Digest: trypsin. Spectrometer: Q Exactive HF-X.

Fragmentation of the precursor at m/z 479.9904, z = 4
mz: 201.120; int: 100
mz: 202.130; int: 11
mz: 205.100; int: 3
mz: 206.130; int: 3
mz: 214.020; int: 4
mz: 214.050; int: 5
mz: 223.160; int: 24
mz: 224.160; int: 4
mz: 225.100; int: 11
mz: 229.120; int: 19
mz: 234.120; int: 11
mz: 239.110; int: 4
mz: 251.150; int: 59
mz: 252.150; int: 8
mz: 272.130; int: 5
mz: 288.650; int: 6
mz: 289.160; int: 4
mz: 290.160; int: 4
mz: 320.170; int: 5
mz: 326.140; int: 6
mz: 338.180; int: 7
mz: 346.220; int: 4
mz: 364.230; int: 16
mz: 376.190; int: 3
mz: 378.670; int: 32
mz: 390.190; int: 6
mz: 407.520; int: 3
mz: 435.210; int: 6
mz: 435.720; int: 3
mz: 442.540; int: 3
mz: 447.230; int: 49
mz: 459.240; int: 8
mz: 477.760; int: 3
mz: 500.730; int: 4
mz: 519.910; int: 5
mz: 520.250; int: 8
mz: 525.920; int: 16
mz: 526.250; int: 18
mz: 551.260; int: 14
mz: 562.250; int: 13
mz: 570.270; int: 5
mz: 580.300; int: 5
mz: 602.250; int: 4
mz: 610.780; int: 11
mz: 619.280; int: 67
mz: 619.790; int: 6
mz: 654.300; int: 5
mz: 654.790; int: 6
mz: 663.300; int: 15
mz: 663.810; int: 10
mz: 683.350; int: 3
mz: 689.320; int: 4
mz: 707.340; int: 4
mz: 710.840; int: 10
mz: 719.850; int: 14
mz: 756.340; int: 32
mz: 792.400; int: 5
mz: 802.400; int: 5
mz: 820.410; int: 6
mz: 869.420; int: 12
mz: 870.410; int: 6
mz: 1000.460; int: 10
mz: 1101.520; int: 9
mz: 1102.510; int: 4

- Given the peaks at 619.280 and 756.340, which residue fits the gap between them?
  The residue mass of histidine (H) is 137.059, which matches the gap of 137.060.

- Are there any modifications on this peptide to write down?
  None to report.

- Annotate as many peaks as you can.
  a2 at 201.120, int. SH at 225.100, b2 at 229.120, int. IH at 251.150, y2-NH3 at 272.130, y2 at 289.160, int. HLS-H2O at 320.170, int. HLS at 338.180, y7^2+ at 378.670, y8^2+ at 435.210, y12^3+ at 442.540, y4 at 447.230, b8^2+ at 459.240, y9^2+ at 500.730, y14^3+ at 525.920, y14^3+ M+1 at 526.250, y10^2+ at 551.260, y5 at 562.250, y6-NH3 at 602.250, y11-H2O^2+ at 610.780, y6 at 619.280, y11^2+ at 619.790, y12-H2O^2+ at 654.300, y12-NH3^2+ at 654.790, y12^2+ at 663.300, y13-H2O^2+ at 710.840, y13^2+ at 719.850, y7 at 756.340, y8 at 869.420, y9 at 1000.460, y10 at 1101.520

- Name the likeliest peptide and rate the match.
  DLIHLSHTMLHGDGTNR
Estimated probability: 99%

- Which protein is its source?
  Carnitine O-palmitoyltransferase 2, mitochondrial (Cpt2, P18886), residues 334 to 350.

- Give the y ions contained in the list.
  y2, y4, y5, y6, y7, y8, y9, y10, y11, y12, y13 and y14.